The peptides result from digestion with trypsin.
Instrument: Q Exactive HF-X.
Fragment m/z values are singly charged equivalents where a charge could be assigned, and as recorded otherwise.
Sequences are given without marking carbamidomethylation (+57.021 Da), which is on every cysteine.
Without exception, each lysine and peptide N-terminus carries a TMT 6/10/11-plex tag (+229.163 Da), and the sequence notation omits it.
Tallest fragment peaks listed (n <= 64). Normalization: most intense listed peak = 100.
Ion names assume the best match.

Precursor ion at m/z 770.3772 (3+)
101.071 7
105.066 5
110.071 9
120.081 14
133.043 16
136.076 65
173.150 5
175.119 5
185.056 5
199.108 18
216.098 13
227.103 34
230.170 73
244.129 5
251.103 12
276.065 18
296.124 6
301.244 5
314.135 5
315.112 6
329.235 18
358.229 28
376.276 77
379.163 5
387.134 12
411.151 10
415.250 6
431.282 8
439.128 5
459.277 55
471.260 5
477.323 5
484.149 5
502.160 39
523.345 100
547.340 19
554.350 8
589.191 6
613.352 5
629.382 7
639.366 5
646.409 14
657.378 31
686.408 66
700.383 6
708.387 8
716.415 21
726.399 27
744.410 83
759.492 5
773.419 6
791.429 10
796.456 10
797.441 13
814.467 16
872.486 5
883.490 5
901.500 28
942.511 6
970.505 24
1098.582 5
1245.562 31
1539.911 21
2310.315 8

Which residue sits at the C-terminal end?
Lysine, written K.

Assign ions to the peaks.
376.276: y1, 523.345: y2, 686.408: y3, 814.467: y4, 901.500: y5, 358.229: b1, 459.277: b2, 657.378: b4, 744.410: b5, 970.505: b7, 1245.562: b9, 796.456: y4-H2O, 797.441: y4-NH3, 883.490: y5-H2O, 639.366: b4-H2O, 726.399: b5-H2O, 431.282: a2, 629.382: a4, 716.415: a5, 942.511: a7, 199.108: internal TP, 216.098: internal SQ, 227.103: internal PE, 251.103: internal YS, 276.065: internal CD, 296.124: internal SPE-H2O, 314.135: internal SPE, 379.163: internal YSQ, 387.134: internal PEC, 439.128: internal CDY, 502.160: internal PECD, 101.071: Imm-Q, 120.081: Imm-F, 133.043: Imm-C(cam), 136.076: Imm-Y, 230.170: intact tag

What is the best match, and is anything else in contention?
QTPTSPECDYSQYFK (firm)

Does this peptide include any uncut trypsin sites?
There are none.

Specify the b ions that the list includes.
b1, b2, b4, b5, b7 and b9.

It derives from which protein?
Keratin, type I cytoskeletal 15 (KRT15, P19012), residues 144 to 158.

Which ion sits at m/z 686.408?
Ion: y3. m/z: 686.408. Corresponds to the last 3 residues (YFK), charge 1+.